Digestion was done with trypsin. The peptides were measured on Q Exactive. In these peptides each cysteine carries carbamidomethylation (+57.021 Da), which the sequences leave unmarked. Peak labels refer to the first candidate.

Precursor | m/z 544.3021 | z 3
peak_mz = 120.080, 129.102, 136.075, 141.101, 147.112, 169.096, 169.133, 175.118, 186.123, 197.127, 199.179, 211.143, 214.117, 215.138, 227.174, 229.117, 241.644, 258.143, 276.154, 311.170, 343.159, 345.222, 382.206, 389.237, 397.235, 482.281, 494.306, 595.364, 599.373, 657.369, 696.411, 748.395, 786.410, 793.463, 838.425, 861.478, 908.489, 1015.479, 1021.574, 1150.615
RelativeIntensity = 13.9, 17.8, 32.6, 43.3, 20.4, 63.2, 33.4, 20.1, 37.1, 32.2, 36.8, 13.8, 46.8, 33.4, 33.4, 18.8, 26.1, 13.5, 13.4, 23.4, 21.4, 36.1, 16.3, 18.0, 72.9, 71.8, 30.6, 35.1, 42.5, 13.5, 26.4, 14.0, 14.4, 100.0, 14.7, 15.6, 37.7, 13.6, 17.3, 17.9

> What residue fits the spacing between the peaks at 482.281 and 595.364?
The interval measures 113.083 and matches leucine or isoleucine (L/I), residue mass 113.084.

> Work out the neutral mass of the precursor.
1629.884 Da, obtained as 3 × (m/z − 1.00728).

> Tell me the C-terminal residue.
R (arginine).

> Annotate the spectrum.
175.12 is y1 +R, 345.22 is y3 +GI, 482.28 is y4 +H, 241.64 is y4^2, 595.36 is y5 +I, 696.41 is y6 +T, 793.46 is y7 +P, 397.24 is y7^2, 908.49 is y8 +D, 1021.57 is y9 +I, 1150.62 is y10 +E, 169.10 is b2 +AP, 382.21 is b4 +VN, 838.43 is b8, 141.10 is a2, 169.13 is int PV-CO, 186.12 is int VN-CO, 197.13 is int PV, 214.12 is int VN, 215.14 is int TI, 229.12 is int VE, 311.17 is int PVN, 343.16 is int NVE

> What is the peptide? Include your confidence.
#1 APVNVEIDPTIHGIR, 99%